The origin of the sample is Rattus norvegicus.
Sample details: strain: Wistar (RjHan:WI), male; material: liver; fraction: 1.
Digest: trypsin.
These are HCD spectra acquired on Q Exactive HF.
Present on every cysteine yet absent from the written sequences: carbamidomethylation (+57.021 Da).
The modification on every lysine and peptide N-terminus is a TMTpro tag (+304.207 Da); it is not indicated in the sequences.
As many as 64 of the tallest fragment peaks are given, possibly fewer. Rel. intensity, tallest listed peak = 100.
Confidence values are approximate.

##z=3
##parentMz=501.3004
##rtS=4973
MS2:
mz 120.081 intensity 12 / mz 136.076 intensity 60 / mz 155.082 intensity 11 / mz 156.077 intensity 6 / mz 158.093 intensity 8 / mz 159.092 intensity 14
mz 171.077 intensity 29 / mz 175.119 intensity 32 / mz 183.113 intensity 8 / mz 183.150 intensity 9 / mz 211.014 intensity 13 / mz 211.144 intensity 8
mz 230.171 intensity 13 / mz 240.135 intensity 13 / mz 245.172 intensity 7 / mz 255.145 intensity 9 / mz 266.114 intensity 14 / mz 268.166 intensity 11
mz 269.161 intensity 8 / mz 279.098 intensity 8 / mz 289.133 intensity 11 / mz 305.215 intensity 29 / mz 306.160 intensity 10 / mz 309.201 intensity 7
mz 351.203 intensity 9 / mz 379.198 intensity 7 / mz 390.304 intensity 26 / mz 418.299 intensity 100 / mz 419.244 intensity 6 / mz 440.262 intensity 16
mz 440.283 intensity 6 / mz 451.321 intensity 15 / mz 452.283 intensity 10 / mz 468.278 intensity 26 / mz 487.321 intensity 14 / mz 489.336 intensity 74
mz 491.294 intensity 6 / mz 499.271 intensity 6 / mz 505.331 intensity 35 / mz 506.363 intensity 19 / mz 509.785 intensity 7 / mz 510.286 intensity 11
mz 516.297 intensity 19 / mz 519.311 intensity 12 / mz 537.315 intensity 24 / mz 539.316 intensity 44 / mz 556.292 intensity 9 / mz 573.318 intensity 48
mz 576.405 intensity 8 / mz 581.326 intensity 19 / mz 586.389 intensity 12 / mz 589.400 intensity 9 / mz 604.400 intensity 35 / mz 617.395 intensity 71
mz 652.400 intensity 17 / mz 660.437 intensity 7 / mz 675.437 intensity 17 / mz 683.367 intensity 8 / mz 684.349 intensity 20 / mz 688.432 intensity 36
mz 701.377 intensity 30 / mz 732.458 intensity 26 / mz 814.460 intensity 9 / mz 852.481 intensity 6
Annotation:
- y1 +R, 175.119
- y2 +M, 306.160
- y3 +L, 419.244
- y4 +P, 516.297
- y5 +G, 573.318
- y6 +Q, 701.377
- y7 +L, 814.460
- b1 +L, 418.299
- b2 +A, 489.336
- b3 +Q, 617.395
- b4 +A, 688.432
- y1-NH3, 158.093
- y2-NH3, 289.133
- y4-NH3, 499.271
- y5-NH3, 556.292
- y6-NH3, 684.349
- a1, 390.304
- a3, 589.400
- a4, 660.437
- int. GP, 155.082
- int. PL-CO, 183.150
- int. PL, 211.144
- int. GPL, 268.166
- tag ion, 305.215
Peptide call: LAQALQGPLMR
Estimated confidence: near certain, 99%
Modifications: only the fixed ones | Mass error: +1.5 ppm | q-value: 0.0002 | Taxon: Rattus norvegicus | Observed mass: 1500.879 Da | Order not fixed by the main ion series: none